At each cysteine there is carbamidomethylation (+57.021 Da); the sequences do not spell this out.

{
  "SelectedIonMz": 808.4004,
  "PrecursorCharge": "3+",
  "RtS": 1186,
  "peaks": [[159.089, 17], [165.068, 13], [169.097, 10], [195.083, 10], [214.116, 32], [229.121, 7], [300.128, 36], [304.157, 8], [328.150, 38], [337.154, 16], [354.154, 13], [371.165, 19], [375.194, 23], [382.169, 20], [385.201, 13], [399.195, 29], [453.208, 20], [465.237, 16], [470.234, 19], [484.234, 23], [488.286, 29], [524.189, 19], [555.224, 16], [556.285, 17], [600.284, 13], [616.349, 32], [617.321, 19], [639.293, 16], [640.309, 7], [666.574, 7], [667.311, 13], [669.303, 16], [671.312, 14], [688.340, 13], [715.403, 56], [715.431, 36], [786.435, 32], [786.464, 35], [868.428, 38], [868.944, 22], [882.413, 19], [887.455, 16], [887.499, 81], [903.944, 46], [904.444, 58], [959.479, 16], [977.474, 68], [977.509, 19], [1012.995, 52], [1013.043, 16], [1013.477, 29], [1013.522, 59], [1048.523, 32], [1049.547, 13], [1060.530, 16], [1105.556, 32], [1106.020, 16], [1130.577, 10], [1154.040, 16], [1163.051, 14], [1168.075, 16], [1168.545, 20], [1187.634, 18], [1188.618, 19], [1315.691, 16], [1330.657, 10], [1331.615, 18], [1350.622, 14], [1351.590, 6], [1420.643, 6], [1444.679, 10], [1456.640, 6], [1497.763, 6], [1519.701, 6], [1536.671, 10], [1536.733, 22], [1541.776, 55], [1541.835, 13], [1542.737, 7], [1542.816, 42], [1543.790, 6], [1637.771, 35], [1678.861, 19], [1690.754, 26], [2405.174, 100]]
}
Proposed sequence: VNNAAFAGHPEQGGWTAVQLAER, 0.99
Molecular formula: C106H159N33O33
Calculated mass: 2422.1778 Da
Error: +0.6 ppm
Intensity explained: 55%
Bond coverage: 19 of 22
Observed mass: 2422.179 Da
Order taken from the database: V1-N2, P10-E11, E22-R23
Matched peaks: y2 = 304.157, y3 = 375.194, y4 = 488.286, y5 = 616.349, y6 = 715.403, y7 = 786.435, y8 = 887.499, y10 = 1130.577, y11 = 1187.634, y12 = 1315.691, y14 = 1541.776, y15 = 1678.861, y16²⁺ = 868.428, y17²⁺ = 903.944, y18²⁺ = 977.474, y19²⁺ = 1012.995, y20²⁺ = 1048.523, y21²⁺ = 1105.556, b2 = 214.116, b4 = 399.195, b5 = 470.234, b7 = 688.340, b9 = 882.413, b14 = 1350.622, b15 = 1536.671, b16 = 1637.771, b18²⁺ = 904.444, b21²⁺ = 1060.530, y22-NH3²⁺ = 1154.040, b4-NH3 = 382.169, b5-NH3 = 453.208, b6-NH3 = 600.284, b7-NH3 = 671.312, b14-NH3²⁺ = 667.311, b15-NH3 = 1519.701, b17-H2O = 1690.754, internal-NNA = 300.128, internal-NNAA = 371.165, imm. W = 159.089

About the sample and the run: Conditions of this sample: organism: Mycobacterium bovis BCG; medium: Sauton medium; extract: SDS-PAGE gel band, in-gel trypsin digest. Protease for the digest: trypsin. Acquisition was done on TripleTOF 5600.